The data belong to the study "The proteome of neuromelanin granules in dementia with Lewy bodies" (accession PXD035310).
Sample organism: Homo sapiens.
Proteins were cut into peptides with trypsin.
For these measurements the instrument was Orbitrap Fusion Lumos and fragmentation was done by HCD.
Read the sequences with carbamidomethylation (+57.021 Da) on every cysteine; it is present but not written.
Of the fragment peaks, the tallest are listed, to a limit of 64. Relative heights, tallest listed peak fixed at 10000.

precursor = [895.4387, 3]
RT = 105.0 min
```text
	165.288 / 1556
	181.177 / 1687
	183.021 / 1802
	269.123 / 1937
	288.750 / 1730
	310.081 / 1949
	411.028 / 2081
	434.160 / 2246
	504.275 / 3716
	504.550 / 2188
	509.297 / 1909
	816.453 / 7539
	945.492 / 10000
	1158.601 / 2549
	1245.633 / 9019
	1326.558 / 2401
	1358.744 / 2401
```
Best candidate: YSSQLAQM[Oxidation]QCLISNVEAQLSEIR (prob. 90%)
Modified residues: oxidation on M8; Theoretical neutral mass: 2683.2946 Da; Precursor error: -0.1 ppm; Bond coverage: 6 of 22; Protein's organism: Homo sapiens; Residues the ladder does not order: Y1-L11, N14-V15, A17-L19, S20-R23
What each peak is:
- 504.275: y4
- 816.453: y7
- 945.492: y8
- 1158.601: y10
- 1245.633: y11
- 1326.558: b11